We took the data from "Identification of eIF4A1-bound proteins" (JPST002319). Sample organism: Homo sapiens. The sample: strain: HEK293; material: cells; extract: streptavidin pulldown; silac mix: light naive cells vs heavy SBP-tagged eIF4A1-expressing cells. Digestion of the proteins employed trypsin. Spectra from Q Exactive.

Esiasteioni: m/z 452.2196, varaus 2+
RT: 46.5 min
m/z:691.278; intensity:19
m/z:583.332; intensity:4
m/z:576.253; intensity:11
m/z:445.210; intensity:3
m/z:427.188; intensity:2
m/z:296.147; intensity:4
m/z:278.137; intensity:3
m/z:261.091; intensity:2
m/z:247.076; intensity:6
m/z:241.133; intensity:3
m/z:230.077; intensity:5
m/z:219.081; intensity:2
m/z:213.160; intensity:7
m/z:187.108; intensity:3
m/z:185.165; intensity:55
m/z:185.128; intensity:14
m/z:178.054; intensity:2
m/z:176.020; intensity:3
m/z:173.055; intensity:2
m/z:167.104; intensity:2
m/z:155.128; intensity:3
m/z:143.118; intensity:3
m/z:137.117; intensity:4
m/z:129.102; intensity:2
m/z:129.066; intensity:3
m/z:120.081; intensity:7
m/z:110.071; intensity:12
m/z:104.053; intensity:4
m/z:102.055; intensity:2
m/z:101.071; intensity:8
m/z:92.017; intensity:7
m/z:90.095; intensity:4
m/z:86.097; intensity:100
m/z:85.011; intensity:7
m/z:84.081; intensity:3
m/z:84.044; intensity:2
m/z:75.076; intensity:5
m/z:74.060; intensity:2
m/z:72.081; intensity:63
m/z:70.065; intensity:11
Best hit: LVDMMER(+10)
Confidence: 0.95
Could also be: nothing close
Molecular formula: C30[13C]6H64N6[15N]4O12S2 | Calculated monoisotopic mass: 902.4229 Da | Precursor mass error: +1.9 ppm | Matched intensity: 72% | Cleavages seen: 4 of 6 | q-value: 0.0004 | Residues the ladder does not order: L1-V2, M5-E6
Assignments: immonium V = 72.081 | immonium E-H2O = 84.044 | immonium L/I = 86.097 | immonium E = 102.055 | immonium M = 104.053 | y1 = 185.128 | a2 = 185.165 | b2 = 213.160 | internal DM-CO = 219.081 | internal DM = 247.076 | internal ME = 261.091 | y3 = 445.210 | y4 = 576.253 | y5 = 691.278